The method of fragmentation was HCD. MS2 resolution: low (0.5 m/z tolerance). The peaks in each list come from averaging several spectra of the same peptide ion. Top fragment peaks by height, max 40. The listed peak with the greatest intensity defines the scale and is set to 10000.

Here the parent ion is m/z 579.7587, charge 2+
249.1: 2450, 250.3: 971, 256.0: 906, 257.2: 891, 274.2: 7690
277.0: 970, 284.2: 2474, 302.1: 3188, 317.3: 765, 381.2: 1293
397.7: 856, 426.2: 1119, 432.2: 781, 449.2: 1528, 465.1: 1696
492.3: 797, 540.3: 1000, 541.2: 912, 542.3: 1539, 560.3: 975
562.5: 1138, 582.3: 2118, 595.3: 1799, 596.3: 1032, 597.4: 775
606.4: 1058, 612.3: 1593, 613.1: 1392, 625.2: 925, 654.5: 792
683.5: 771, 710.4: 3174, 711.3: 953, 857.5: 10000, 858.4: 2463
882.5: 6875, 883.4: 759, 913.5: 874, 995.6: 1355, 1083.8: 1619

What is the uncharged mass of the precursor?
Computed: 1157.503 Da. Method: (m/z − 1.00728) × 2.

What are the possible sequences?
- DWFDYDAVK [confident, 99%]

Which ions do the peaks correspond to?
274.2	a2
284.2	b2-18
302.1	b2
317.3	y3
449.2	b3
595.3	y5
710.4	y6
711.3	y6 13C
857.5	y7
858.4	y7 13C
913.5	b7

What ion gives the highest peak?
Peak at m/z 857.5, assigned y7: the last 7 residues (FDYDAVK), charge 1+.

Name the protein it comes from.
Asparagine synthetase B [glutamine-hydrolyzing] (asnB, P22106), residues 195 to 203.